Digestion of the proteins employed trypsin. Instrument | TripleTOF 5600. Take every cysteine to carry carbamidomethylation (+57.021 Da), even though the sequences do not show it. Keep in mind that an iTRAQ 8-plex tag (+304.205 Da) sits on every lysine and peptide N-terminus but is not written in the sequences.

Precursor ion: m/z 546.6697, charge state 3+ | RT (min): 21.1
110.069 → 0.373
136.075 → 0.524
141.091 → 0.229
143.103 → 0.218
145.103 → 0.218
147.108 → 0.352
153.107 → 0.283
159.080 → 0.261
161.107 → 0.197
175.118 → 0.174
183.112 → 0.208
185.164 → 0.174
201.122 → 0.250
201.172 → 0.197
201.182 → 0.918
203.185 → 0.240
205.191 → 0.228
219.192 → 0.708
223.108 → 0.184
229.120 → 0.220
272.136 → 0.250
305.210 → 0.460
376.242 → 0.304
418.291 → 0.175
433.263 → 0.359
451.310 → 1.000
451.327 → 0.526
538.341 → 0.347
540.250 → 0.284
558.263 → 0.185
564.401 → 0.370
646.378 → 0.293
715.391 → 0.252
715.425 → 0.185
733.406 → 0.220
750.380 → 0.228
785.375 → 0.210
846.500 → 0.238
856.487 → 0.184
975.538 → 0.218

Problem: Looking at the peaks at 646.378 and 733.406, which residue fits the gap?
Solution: Here the gap is 87.028, a match for serine (S) with its residue mass of 87.032.

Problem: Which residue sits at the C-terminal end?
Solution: That is lysine (K).

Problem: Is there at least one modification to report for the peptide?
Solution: No, nothing to report.

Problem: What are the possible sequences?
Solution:
* AGNVSLEVLK | 99%

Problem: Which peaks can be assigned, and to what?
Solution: y1 at 451.310, y2 at 564.401, b1 at 376.242, b2 at 433.263, b4 at 646.378, b5 at 733.406, b6 at 846.500, b7 at 975.538, b5-H2O at 715.391, whole tag at 305.210

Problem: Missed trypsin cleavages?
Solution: Missed sites: 0.